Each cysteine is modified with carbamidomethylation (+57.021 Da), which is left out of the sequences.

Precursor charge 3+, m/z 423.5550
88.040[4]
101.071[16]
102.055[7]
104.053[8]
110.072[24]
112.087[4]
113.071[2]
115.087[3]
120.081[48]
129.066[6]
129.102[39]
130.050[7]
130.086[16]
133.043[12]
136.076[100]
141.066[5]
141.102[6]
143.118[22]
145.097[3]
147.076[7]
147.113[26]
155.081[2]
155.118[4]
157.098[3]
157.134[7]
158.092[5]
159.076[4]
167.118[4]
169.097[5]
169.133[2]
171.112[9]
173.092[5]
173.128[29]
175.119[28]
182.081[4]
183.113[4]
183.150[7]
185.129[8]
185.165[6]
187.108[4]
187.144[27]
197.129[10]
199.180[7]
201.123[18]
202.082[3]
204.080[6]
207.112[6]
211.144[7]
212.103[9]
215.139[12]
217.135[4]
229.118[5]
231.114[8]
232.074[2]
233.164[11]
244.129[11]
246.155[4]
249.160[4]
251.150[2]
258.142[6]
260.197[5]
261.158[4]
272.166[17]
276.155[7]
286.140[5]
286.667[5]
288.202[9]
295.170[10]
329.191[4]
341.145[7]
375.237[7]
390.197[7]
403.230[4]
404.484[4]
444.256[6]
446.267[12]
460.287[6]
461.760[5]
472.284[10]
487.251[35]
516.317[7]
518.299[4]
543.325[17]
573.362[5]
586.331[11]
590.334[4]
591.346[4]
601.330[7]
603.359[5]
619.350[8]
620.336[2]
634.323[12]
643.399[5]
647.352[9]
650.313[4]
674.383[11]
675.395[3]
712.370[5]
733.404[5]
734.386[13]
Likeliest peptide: KIEFTYPNEK - 99%
Theoretical neutral mass: 1267.6449 Da
Precursor mass error: -1.3 ppm
Bond coverage: 6 of 9
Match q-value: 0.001
Protein's organism: Giardia intestinalis
Residues the ladder does not order: K1-F4
Labelled peaks:
102.055  imm E
120.081  imm F
129.102  y1-H2O
130.086  y1-NH3
136.076  imm Y
147.113  y1
244.129  y4++
258.142  y2-H2O
276.155  y2
341.145  int. PNE
390.197  y3
487.251  y4
518.299  b4
591.346  a5
601.330  b5-H2O
619.350  b5
650.313  y5

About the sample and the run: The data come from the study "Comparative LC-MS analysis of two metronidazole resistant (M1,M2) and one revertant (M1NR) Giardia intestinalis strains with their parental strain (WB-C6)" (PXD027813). The biological source of the sample is Giardia lamblia ATCC 50803. Sample conditions: material: trophozoite cells; medium: TYI-S-33; strain: WB-C6; genotype: parental, metronidazole sensitive. Cleavage enzyme: trypsin. The fragmentation method was HCD, and the measurements were made on Q Exactive Plus.